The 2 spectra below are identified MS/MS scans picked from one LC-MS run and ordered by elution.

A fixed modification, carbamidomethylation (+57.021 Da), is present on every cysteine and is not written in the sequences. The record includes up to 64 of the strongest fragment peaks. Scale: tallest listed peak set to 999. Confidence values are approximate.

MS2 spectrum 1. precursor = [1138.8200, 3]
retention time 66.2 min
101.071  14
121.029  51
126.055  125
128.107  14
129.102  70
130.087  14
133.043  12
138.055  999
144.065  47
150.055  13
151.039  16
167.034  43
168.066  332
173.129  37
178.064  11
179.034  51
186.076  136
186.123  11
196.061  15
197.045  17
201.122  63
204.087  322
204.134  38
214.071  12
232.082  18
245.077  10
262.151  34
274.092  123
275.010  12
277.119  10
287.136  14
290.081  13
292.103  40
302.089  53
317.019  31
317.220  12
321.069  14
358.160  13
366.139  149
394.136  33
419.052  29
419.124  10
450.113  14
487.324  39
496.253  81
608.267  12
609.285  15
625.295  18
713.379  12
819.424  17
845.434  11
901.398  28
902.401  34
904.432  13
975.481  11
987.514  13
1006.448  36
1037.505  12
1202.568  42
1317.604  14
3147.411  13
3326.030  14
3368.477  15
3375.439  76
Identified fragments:
imm(Q): 101.071
y1-H2O: 129.102
y1-NH3: 130.087
imm(C(cam)): 133.043
a2: 173.129
y2-H2O: 186.123
b2: 201.122
y2: 204.134
y3: 317.220
y5: 487.324
y7-NH3: 713.379
y8: 845.434
y11: 1202.568
y12: 1317.604
Proposed sequence: VTGQCCEEWVCDEDSIKDPMEDQDGLLGK isolated at M+1
Reliability: highly likely, 90%
Share of listed intensity explained: 11%

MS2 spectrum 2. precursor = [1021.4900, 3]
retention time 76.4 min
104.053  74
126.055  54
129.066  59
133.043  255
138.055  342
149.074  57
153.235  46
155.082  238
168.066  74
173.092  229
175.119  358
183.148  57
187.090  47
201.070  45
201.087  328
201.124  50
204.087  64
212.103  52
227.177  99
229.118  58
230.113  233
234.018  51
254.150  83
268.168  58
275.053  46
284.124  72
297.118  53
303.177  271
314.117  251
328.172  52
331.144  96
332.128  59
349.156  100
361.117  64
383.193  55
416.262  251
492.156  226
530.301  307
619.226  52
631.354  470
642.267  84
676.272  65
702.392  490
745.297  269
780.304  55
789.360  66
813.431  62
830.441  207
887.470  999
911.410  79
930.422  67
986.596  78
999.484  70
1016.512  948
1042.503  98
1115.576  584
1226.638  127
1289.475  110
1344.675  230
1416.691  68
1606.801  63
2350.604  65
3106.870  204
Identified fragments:
imm(M): 104.053
imm(C(cam)): 133.043
internal PG: 155.082
a2: 173.092
y1: 175.119
b2: 201.087
internal SL: 201.124
internal TQ-H2O: 212.103
internal LL: 227.177
internal VE: 229.118
internal TQ: 230.113
internal PGV: 254.150
y2: 303.177
b3-H2O: 314.117
b3: 332.128
y3: 416.262
b4: 492.156
y4: 530.301
y5: 631.354
y6: 702.392
b7: 745.297
y7-NH3: 813.431
y7: 830.441
y8: 887.470
y9-NH3: 999.484
y9: 1016.512
y10: 1115.576
b13-H2O: 1289.475
y12: 1344.675
Proposed sequence: EAMCPGVSGEDSSLLLATQVEGQATNLQR isolated at M+1
Reliability: highly likely, 90%
Share of listed intensity explained: 75%

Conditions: Species of origin: Homo sapiens. The sample: strain: HUVEC (primary human umbilical vein endothelial cells); material: cell culture supernatant (secretome); treatment: interleukin-1 beta; method: shotgun LC-MS/MS, Q Exactive. Proteolysis was carried out with trypsin. Frag. method: HCD.